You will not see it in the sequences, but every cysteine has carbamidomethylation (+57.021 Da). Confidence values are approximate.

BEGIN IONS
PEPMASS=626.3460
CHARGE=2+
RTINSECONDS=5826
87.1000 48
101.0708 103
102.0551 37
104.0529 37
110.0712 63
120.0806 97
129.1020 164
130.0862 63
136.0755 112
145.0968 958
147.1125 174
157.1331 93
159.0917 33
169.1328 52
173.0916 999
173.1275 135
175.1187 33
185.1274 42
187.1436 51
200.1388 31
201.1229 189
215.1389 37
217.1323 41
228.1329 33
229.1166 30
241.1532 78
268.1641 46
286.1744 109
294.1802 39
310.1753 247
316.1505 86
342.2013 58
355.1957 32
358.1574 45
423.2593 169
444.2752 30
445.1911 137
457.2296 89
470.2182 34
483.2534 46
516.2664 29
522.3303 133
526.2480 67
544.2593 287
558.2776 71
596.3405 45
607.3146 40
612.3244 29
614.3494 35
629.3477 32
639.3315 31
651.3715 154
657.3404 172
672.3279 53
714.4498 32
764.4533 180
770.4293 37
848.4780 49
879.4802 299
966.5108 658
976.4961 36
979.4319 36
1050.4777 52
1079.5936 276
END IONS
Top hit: TALSDIEVIYK
ID confidence: 99%
Chemical formula: C57H94N12O19
Precursor mass error: +1.3 ppm
Share of listed intensity explained: 74%
Backbone bonds with an ion: 9 of 10
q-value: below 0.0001
Protein match: Valine--tRNA ligase (valS, A0ABN3ZE92)
Residues: 187-197
Measured neutral mass: 1250.677 Da
Order not shown by the fragments: T1-A2
Identified fragments:
102.0551: immonium E
129.1020: y1-H2O
130.0862: y1-NH3
136.0755: immonium Y
145.0968: a2
147.1125: y1
157.1331: internal AL-CO
173.0916: b2
173.1275: internal LS-CO
185.1274: internal AL
201.1229: internal LS
229.1166: internal DI
268.1641: b3-H2O
286.1744: b3
310.1753: y2
316.1505: internal LSD
342.2013: internal IEV
355.1957: b4-H2O
358.1574: internal DIE
423.2593: y3
445.1911: internal SDIE
457.2296: internal DIEV
470.2182: b5-H2O
522.3303: y4
651.3715: y5
764.4533: y6
879.4802: y7
966.5108: y8
1079.5936: y9

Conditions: Sample from Bacillus atrophaeus ATCC 9372. Shotgun proteomics was used to catalogue the proteome of Bacillus atrophaeus spores, a biological indicator used to test decontamination procedures. Four spore protein samples were analysed. Enzyme: trypsin. The instrument in this experiment was Q Exactive HF.